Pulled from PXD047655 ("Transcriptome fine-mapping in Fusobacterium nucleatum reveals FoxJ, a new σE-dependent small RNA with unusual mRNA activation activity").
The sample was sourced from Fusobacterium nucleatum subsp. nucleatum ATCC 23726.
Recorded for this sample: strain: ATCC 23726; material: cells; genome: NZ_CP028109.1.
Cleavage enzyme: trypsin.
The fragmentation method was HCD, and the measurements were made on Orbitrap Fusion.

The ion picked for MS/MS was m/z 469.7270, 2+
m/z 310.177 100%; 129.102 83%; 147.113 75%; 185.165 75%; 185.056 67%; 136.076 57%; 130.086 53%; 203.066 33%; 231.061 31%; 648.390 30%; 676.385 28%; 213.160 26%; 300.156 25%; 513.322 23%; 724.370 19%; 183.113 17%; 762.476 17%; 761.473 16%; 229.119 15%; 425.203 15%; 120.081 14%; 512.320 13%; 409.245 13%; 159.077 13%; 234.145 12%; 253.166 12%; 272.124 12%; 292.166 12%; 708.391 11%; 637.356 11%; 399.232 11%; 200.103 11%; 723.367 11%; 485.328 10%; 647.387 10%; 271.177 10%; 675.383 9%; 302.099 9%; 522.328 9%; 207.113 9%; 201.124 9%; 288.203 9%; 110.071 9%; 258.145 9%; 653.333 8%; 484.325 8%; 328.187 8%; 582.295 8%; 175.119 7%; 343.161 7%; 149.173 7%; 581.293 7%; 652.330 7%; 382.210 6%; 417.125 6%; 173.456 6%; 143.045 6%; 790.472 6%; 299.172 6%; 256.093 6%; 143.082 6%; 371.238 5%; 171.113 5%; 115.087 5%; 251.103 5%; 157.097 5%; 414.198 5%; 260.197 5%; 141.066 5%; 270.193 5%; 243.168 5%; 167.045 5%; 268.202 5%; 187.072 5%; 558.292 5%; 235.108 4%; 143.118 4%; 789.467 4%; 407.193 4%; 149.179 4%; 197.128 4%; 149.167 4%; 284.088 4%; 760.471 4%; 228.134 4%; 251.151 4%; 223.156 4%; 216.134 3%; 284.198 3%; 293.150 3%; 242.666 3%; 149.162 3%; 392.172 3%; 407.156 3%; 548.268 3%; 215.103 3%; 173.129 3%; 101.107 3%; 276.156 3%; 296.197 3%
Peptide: DDADLVYK (0.99)
Precursor error: +0.2 ppm; Bond coverage: 6 of 7; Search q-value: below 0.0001; Species: Fusobacterium nucleatum
What each peak is:
  101.107 imm. K
  129.102 y1-H2O+
  130.086 y1-NH3+
  136.076 imm. Y
  147.113 y1+
  203.066 a2+
  231.061 b2+
  284.088 b3-H2O+
  292.166 y2-H2O+
  293.150 y2-NH3+
  300.156 internal ADL
  302.099 b3+
  310.177 y2+
  328.187 internal DLV
  409.245 y3+
  417.125 b4+
  522.328 y4+
  637.356 y5+
  708.391 y6+
Looks chimeric with: LVAAGVDYK (2+, m/z 468.26): b2+ 213.160, b3+ 284.198, y3+ 425.203, y5+ 581.293, y6+ 652.330, y7+ 723.367